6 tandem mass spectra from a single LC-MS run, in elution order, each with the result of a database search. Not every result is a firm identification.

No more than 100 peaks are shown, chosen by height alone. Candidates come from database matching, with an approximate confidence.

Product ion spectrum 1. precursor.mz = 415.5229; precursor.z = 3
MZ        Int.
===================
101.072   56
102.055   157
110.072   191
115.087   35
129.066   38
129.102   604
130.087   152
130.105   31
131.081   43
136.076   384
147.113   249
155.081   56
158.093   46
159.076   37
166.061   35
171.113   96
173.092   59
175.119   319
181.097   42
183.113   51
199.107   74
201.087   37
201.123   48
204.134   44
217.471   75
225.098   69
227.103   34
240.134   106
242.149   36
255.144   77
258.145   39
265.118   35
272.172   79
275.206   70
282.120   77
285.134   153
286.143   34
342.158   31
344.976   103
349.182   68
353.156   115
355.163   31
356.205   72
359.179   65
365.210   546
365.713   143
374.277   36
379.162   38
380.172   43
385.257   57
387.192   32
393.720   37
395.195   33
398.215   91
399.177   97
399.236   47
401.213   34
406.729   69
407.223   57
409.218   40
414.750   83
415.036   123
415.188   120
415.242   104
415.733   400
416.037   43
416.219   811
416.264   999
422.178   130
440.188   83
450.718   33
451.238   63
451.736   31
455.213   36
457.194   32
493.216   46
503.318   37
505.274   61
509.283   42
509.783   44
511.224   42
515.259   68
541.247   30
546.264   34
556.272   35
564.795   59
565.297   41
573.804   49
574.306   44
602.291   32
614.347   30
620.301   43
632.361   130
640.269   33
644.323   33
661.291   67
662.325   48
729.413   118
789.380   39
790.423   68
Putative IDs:
  YYEKDQNER [0.70]
  anything else [0.30]
Fragment ions: 101.072 -> Q immonium, 102.055 -> E immonium, 136.076 -> Y immonium, 158.093 -> y1-NH3, 175.119 -> y1, 265.118 -> y4-NH3²⁺, 395.195 -> y6²⁺, 450.718 -> y7-H2O²⁺, 541.247 -> y8²⁺, 546.264 -> y4, 661.291 -> y5, 789.380 -> y6

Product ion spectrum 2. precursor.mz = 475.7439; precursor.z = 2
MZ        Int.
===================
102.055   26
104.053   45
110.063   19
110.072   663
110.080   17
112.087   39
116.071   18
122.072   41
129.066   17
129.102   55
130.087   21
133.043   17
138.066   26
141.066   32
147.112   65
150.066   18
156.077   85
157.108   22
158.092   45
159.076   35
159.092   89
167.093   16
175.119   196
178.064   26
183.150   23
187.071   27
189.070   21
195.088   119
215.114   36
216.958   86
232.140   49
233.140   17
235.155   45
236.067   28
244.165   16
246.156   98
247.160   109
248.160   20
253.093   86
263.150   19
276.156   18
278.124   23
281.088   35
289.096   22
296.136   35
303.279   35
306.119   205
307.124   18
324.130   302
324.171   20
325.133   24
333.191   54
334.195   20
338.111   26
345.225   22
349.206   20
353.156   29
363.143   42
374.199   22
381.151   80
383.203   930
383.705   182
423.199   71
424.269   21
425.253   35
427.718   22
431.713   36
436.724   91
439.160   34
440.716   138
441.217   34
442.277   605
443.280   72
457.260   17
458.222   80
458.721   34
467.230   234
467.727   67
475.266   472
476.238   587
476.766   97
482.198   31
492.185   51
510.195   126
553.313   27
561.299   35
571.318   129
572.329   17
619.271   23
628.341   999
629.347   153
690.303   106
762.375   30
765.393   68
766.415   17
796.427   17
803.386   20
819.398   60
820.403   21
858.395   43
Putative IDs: none found

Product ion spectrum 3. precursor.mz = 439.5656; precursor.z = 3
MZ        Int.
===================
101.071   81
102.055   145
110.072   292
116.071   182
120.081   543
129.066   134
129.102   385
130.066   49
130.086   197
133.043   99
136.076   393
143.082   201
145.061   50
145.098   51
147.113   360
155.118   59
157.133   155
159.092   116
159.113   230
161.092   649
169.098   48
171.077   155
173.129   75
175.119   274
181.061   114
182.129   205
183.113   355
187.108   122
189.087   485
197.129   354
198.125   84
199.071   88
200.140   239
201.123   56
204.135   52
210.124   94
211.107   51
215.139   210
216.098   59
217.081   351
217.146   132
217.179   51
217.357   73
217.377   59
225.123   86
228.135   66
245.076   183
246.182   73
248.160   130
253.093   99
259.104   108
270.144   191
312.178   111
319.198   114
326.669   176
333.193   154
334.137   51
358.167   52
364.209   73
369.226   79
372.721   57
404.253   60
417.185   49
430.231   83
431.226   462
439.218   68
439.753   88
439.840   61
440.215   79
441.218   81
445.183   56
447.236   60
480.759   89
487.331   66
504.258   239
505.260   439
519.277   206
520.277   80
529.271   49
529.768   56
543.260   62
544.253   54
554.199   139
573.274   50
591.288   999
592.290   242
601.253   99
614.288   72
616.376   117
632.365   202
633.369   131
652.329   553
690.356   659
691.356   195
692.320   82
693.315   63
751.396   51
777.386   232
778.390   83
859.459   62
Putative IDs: none found
A peptide near this m/z would explain some peaks: TSVSGNWK/2 at m/z 439.72, with 147.113 -> y1, 189.087 -> b2, 333.193 -> y2, 447.236 -> y3, 504.258 -> y4, 591.288 -> y5, 690.356 -> y6, 777.386 -> y7

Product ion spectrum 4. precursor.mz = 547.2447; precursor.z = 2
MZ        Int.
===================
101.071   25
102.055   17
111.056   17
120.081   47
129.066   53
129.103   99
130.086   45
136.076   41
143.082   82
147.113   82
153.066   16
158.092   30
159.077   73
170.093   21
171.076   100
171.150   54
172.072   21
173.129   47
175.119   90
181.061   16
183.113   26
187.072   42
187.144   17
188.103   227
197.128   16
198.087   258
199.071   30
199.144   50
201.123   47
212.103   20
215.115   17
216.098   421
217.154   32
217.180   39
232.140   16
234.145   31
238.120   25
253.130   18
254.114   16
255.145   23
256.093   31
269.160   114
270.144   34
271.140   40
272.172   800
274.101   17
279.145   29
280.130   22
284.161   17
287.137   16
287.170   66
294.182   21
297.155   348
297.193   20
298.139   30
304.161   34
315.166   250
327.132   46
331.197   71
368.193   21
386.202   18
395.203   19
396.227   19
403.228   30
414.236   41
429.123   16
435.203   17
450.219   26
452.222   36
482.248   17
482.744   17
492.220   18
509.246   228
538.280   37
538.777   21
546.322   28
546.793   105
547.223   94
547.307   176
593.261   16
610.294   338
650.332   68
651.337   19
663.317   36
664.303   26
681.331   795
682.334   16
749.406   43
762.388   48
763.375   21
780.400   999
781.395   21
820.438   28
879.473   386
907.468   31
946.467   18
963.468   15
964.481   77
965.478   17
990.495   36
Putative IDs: no confident match
A peptide near this m/z would explain some peaks: NTVVATGGYGR/2 at m/z 547.78, with 175.119 -> y1, 216.098 -> b2, 232.140 -> y2, 315.166 -> b3, 395.203 -> y3, 414.236 -> b4, 452.222 -> y4, 509.246 -> y5, 610.294 -> y6, 681.331 -> y7, 780.400 -> y8, 879.473 -> y9

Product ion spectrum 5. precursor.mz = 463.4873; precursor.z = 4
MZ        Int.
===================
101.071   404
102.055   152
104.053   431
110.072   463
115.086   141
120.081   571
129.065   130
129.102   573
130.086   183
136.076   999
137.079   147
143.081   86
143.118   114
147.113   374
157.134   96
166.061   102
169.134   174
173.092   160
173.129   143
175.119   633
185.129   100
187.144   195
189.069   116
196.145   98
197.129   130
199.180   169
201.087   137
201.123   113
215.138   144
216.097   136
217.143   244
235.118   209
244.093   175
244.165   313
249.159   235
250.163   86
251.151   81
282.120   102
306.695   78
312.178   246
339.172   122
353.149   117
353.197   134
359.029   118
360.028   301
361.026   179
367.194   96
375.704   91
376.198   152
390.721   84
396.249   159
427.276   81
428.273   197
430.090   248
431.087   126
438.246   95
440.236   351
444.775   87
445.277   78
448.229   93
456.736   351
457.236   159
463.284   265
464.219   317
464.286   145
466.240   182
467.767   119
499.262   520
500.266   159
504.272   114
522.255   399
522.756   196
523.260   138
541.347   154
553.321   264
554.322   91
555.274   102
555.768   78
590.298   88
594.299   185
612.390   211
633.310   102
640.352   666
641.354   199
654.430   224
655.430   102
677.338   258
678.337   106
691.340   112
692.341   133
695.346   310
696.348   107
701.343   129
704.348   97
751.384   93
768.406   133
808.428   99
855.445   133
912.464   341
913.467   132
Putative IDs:
  AGSHIQTLMGSQSLQHR [0.99]
PTMs: none
Elemental formula: C76H127N27O25S
Backbone bonds with an ion: 14 of 16
Organism: Homo sapiens
Fragment ions: 101.071 -> a2, 104.053 -> M immonium, 110.072 -> H immonium, 129.065 -> b2, 175.119 -> y1, 216.097 -> b3, 282.120 -> internal GSH, 312.178 -> y2, 339.172 -> b7-H2O²⁺, 375.704 -> y6-H2O²⁺, 376.198 -> y6-NH3²⁺, 438.246 -> a5, 440.236 -> y3, 448.229 -> b5-H2O, 456.736 -> y8²⁺, 457.236 -> y8²⁺ iso1, 466.240 -> b5, 522.255 -> y9²⁺, 522.756 -> y9²⁺ iso1, 523.260 -> y9²⁺ iso2, 553.321 -> y4, 554.322 -> y4 iso1, 594.299 -> b6, 640.352 -> y5, 641.354 -> y5 iso1, 677.338 -> b7-H2O, 678.337 -> b7-H2O iso1, 695.346 -> b7, 696.348 -> b7 iso1, 751.384 -> y6-NH3, 768.406 -> y6, 808.428 -> b8, 855.445 -> y7, 912.464 -> y8, 913.467 -> y8 iso1

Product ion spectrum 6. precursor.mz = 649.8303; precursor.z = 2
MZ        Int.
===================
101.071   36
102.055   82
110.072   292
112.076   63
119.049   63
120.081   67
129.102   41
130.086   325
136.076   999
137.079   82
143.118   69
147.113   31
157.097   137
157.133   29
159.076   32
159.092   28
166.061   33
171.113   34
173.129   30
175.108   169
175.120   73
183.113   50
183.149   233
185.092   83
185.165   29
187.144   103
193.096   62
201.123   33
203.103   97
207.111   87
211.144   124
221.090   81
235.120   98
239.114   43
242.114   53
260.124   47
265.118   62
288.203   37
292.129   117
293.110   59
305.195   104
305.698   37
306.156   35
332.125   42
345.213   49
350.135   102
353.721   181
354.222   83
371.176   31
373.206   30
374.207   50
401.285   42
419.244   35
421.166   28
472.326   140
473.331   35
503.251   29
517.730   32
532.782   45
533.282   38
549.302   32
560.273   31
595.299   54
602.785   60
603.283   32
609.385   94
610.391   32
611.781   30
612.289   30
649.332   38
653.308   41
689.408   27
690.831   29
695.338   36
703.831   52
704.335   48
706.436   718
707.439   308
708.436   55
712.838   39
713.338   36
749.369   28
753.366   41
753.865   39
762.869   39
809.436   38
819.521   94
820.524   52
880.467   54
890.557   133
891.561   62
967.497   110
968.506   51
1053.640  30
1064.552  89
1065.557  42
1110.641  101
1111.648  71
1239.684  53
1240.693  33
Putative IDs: not identified

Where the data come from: Sample: Homo sapiens. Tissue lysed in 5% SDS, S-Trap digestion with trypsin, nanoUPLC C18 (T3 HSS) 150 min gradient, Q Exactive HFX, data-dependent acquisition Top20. Experimental condition: material: brain tissue; clinical group: idiopathic Parkinson's disease. Proteolysis: trypsin. Ions fragmented via HCD.